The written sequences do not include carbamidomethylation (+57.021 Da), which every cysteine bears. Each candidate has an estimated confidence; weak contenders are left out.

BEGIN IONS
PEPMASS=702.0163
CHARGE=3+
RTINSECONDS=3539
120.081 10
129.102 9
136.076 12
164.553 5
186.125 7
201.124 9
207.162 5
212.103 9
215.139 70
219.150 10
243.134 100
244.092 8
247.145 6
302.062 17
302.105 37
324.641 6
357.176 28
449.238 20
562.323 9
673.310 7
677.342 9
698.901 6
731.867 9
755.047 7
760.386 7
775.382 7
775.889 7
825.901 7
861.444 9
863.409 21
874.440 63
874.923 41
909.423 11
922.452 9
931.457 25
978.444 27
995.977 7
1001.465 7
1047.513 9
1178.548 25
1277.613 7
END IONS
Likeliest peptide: LENPTSGKVSIDGEDISNTK (0.99)
Modified residues: none | Precursor mass error: -2.9 ppm | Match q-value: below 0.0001 | Source protein: Peptide ABC transporter ATP-binding protein (BSQ49_09250, A0A3Q8CME6) | Protein's organism: Liquorilactobacillus hordei | Precursor neutral mass: 2103.027 Da | Residues the ladder does not order: G7-K8, S10-I11, G13-E14, S17-K20
Ions assigned:
b2	243.134
a2	215.139
y17++	874.440
b3	357.176
y9	978.444
y11	1178.548
y18++	931.457
y8	863.409
y4	449.238
y5	562.323
y1-H2O	129.102
internal-NP	212.103
y6	677.342
internal-SI	201.124
y14++	731.867
y18-H2O++	922.452
internal-EN	244.092
y19++	995.977
y15++ M+1	775.889
y16++	825.901
internal-GK	186.125
y12	1277.613
y15++	775.382

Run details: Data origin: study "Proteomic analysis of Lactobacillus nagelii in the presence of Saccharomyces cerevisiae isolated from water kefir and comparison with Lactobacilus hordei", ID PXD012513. Conditions of this sample: organism: Liquorilactobacillus hordei; strain: TMW 1.1822; material: whole culture cells; treatment: none (single culture); time: 10 hour; medium: water kefir medium. The protein sample was treated with trypsin for digestion. Peptides were fragmented with HCD and the spectra were recorded on Q Exactive HF.